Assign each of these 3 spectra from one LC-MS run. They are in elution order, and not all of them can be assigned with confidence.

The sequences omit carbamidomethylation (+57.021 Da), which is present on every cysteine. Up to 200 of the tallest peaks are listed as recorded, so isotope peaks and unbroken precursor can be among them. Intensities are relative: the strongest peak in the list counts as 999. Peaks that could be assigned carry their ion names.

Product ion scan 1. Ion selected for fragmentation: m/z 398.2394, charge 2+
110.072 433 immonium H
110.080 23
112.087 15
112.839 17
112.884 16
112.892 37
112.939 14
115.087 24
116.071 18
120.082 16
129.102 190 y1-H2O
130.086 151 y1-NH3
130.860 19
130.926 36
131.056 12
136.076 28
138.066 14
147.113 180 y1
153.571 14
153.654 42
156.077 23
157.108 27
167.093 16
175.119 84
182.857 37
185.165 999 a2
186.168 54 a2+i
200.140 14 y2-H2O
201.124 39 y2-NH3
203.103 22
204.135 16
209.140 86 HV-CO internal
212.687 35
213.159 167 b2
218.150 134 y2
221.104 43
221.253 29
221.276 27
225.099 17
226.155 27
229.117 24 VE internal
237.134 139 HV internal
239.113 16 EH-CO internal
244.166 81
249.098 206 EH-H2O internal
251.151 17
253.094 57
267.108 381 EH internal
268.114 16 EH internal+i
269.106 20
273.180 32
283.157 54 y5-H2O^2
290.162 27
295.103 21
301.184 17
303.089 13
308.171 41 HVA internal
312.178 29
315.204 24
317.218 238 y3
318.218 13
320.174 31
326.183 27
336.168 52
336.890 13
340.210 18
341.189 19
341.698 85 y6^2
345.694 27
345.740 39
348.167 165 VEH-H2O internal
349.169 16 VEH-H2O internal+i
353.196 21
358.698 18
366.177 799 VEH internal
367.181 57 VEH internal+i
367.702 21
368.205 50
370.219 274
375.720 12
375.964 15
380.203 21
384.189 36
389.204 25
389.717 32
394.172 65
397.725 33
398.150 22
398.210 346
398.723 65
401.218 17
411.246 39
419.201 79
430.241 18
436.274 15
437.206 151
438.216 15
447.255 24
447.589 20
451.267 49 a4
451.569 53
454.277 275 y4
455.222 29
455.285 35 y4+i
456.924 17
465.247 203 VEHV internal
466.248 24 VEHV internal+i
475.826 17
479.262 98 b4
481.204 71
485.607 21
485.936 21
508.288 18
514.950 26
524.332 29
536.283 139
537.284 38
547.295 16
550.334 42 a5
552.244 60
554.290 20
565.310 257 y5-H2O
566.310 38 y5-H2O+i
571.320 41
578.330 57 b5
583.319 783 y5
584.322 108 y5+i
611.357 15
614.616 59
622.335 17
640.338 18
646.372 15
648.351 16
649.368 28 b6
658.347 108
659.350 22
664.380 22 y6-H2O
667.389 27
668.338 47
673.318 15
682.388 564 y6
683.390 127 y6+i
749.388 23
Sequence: LVEHVAK
Chance of being right: 99%

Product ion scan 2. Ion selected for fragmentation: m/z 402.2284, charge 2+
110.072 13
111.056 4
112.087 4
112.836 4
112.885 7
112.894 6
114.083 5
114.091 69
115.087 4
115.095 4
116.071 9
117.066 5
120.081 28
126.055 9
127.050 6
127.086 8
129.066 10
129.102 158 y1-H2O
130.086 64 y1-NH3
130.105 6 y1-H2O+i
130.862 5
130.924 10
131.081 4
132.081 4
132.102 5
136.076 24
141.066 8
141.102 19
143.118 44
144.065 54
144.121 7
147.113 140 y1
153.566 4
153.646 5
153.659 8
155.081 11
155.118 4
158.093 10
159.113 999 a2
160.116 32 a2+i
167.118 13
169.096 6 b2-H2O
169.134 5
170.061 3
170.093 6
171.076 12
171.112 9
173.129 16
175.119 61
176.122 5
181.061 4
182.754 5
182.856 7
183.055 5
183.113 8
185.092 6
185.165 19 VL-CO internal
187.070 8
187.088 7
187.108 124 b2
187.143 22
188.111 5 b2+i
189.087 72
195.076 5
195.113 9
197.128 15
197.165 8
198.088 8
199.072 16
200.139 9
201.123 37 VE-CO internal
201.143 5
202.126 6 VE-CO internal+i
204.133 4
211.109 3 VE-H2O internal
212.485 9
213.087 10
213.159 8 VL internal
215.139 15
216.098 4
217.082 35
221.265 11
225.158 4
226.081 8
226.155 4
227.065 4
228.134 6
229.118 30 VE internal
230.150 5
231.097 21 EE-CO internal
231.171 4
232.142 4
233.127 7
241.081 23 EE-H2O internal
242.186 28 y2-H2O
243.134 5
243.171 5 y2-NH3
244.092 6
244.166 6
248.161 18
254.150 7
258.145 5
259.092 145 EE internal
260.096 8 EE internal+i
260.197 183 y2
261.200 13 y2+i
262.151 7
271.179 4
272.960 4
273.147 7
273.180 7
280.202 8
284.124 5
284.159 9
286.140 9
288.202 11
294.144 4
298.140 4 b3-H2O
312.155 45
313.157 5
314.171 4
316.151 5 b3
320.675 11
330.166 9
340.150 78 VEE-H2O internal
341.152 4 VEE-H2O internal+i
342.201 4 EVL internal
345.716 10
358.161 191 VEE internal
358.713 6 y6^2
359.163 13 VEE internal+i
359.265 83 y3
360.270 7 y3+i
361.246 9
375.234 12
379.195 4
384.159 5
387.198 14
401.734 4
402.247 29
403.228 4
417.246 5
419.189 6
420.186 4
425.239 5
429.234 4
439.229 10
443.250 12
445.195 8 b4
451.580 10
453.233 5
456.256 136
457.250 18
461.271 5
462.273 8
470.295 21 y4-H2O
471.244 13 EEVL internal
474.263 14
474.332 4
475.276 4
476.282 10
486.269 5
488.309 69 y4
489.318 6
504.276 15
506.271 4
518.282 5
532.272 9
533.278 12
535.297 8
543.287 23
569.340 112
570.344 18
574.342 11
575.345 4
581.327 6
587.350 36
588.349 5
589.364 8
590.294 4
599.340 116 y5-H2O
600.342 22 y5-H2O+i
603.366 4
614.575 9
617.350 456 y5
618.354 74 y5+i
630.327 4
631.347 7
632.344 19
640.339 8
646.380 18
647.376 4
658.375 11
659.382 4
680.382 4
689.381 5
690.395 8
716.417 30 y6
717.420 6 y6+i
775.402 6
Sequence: SVEEVLK
Chance of being right: 75%
Alternatives: SVEEVIK (25%)
The I/L forms fit the peaks equally well.

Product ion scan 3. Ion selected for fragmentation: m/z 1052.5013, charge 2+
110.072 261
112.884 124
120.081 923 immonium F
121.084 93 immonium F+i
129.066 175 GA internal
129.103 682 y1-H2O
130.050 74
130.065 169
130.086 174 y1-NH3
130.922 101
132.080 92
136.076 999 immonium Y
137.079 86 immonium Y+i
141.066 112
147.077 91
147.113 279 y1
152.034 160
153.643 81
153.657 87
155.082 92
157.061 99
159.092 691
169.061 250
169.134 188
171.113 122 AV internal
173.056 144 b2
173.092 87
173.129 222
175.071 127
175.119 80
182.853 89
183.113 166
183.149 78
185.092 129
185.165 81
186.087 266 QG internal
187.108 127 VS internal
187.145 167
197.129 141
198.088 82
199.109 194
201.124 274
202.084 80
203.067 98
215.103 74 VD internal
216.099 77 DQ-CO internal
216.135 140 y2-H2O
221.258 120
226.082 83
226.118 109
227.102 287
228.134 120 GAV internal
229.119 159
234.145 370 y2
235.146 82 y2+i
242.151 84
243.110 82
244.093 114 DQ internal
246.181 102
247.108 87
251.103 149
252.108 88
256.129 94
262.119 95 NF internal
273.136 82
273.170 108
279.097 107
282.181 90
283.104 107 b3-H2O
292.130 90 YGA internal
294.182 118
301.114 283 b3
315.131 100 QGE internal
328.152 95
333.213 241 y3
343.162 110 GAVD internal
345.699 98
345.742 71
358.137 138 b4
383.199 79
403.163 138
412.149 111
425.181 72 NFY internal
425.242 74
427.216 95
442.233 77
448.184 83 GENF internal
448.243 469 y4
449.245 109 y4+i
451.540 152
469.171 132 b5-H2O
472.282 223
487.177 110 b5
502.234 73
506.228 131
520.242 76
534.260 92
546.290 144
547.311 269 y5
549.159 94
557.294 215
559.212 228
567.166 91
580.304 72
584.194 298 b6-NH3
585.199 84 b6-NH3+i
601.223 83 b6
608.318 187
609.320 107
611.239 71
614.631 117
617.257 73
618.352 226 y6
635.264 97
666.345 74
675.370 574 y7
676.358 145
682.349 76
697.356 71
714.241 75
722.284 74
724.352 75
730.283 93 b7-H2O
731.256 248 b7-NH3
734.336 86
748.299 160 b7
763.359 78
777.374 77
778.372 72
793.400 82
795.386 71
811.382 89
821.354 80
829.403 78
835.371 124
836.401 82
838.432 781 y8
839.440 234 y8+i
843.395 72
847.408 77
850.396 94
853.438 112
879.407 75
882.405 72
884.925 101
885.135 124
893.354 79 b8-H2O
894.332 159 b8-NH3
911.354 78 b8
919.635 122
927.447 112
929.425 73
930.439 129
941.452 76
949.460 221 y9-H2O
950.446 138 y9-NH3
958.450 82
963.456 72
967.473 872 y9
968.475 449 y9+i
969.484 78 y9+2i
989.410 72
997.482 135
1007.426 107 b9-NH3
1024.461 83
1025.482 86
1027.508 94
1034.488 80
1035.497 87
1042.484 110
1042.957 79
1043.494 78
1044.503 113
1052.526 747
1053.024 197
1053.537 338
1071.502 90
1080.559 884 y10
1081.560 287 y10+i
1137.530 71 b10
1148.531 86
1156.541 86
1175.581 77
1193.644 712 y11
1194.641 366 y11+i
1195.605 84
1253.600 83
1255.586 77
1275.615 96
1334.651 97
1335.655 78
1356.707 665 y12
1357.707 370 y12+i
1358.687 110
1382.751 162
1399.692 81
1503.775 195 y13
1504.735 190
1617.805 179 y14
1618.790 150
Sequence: GDQGENFYLIEYGAVDVSK
Chance of being right: 99%

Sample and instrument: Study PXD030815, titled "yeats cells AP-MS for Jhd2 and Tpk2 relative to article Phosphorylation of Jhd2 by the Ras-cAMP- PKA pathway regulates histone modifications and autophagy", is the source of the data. The sample analysed here came from Saccharomyces cerevisiae. Yeast grown in YPD to OD600 1.0; bead-beater lysis; anti-FLAG or IgG bead pull-down of tagged bait; on-bead reduction, alkylation, trypsin digestion; C18 desalting; nanoLC (PepMap C18, 70 min gradient) on Q Exactive HF, DDA; Proteome Discoverer search with phosphosites. Experimental condition: material: affinity-purified protein complexes from cell lysate; medium: YPD rich medium; time: grown to OD600 1.0; extract: anti-FLAG or IgG bead affinity purification, on-bead trypsin digest. The digestion used trypsin. Fragmentation by HCD; spectra measured on Q Exactive HF.